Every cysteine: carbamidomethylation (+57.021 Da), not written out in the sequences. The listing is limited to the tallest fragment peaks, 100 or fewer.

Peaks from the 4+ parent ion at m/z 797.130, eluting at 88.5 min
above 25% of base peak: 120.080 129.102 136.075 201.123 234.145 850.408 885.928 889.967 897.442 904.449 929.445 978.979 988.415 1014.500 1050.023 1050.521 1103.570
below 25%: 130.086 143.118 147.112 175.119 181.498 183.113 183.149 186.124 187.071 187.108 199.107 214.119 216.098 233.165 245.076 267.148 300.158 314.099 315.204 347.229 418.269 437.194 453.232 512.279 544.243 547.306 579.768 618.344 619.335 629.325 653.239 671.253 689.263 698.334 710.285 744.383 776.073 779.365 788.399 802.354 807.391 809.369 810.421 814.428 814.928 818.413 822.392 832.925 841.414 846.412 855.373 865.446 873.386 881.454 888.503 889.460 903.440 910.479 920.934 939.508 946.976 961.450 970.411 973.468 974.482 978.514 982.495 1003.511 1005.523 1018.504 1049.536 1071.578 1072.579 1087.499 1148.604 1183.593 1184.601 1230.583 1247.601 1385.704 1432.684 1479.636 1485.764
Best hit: EVEDSELADVAAVSAGNNHEVGNM[+15.9949]IAEALSK (99%)
Elemental formula: C131H213N37O53S
Explained peaks:
129.10	y1-H2O
130.09	y1-NH3
147.11	y1
201.12	a2
216.10	internal SAG
234.15	y2
300.16	internal LAD
347.23	y3
418.27	y4
547.31	y5
618.34	y6
671.25	b6-H2O
689.26	b6
802.35	b7
818.41	y16-CH4SO++
841.41	y16-H2O++
850.41	y16++
855.37	b8-H2O
873.39	b8
885.93	y17++
897.44	y18-CH4SO++
920.93	y18-NH3++
929.45	y18++
946.98	y19-CH4SO++
970.41	b9-H2O
978.98	y19++
982.50	y20-CH4SO++
988.42	b9
1014.50	y20++
1049.54	y10
1050.02	y21++
1050.52	y21++ isotope
1148.60	y11
1183.59	y24-H2O++

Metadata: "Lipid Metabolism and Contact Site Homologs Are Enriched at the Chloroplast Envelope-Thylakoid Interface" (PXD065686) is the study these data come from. The sample was sourced from Lathyrus oleraceus. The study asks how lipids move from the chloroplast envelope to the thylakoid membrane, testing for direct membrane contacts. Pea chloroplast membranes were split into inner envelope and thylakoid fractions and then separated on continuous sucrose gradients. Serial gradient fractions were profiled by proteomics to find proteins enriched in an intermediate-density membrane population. Conditions of this sample: material: chloroplast membrane fraction; extract: sucrose gradient membrane fraction, in-gel tryptic digest. Proteins were subjected to digestion with trypsin. Measured on Orbitrap Eclipse.